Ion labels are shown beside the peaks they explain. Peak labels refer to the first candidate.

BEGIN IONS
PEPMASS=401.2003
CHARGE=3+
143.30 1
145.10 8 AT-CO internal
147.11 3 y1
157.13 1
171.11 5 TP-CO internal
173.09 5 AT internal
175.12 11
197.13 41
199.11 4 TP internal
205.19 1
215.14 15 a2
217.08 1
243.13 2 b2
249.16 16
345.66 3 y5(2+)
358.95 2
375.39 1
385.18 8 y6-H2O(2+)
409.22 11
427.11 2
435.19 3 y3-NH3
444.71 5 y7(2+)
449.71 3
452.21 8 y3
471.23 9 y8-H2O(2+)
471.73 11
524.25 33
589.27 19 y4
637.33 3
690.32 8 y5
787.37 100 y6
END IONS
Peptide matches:
- EIATPTHW(diox)SK | 90%
PTMs: dioxidation on W8; Formula: C53H80N14O18; Theoretical neutral mass: 1200.5775 Da; Error: +1.3 ppm; Share of listed intensity explained: 59%; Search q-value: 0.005; Source protein: Cell division cycle and apoptosis regulator protein 1 (Ccar1, Q8CH18); Residues: 621-630; Taxon: Mus musculus; Observed mass: 1200.579 Da

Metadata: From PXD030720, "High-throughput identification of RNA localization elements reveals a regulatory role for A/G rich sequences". The sample was obtained from Mus musculus. The sample: material: RNA pull-down eluate from differentiated neuronal cell lysate; extract: desthiobiotinylated RNA affinity purification. The protein sample was treated with trypsin for digestion. Tandem mass spectra were obtained on Q Exactive HF. Peaks come from MaxQuant's processed lists, in which most multiply charged fragments are given as 1+.